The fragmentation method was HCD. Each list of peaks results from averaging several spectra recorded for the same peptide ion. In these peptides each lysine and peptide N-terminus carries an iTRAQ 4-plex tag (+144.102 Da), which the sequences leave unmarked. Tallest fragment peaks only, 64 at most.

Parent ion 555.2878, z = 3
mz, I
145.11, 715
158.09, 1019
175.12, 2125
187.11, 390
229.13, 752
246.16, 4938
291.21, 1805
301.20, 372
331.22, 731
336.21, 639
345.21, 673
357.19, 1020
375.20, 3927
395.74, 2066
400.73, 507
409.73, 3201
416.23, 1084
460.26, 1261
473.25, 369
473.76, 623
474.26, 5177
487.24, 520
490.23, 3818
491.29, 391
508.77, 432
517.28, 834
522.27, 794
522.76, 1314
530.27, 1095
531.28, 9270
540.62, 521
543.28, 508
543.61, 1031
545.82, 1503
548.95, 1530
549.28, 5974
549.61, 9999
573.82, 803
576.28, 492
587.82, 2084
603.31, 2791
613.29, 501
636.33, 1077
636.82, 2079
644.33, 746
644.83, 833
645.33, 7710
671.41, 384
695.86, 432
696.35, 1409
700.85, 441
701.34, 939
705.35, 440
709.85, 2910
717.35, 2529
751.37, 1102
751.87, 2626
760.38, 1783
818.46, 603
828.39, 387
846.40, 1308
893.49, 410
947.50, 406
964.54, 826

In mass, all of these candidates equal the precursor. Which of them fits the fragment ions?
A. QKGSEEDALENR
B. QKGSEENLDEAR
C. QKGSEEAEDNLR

Choice B, QKGSEENLDEAR.

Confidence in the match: 0.99
Fragment assignments: 175.12 (y1); 246.16 (y2); 375.20 (y3); 490.23 (y4); 603.31 (y5); 717.35 (y6); 846.40 (y7); 696.35 (y11 2+); 345.21 (b4 2+); 818.46 (b5); 409.73 (b5 2+); 947.50 (b6); 474.26 (b6 2+); 531.28 (b7 2+); 587.82 (b8 2+); 645.33 (b9 2+); 709.85 (b10 2+); 158.09 (y1-NH3); 229.13 (y2-NH3); 357.19 (y3-H2O); 828.39 (y7-H2O); 671.41 (b4-H2O); 336.21 (b4-H2O 2+); 400.73 (b5-H2O 2+); 522.27 (b7-H2O 2+); 522.76 (b7-NH3 2+); 636.33 (b9-H2O 2+); 636.82 (b9-NH3 2+); 700.85 (b10-H2O 2+); 701.34 (b10-NH3 2+); 549.28 (prec-H2O 3+); 549.61 (prec-NH3 3+); 145.11 (cleaved tag)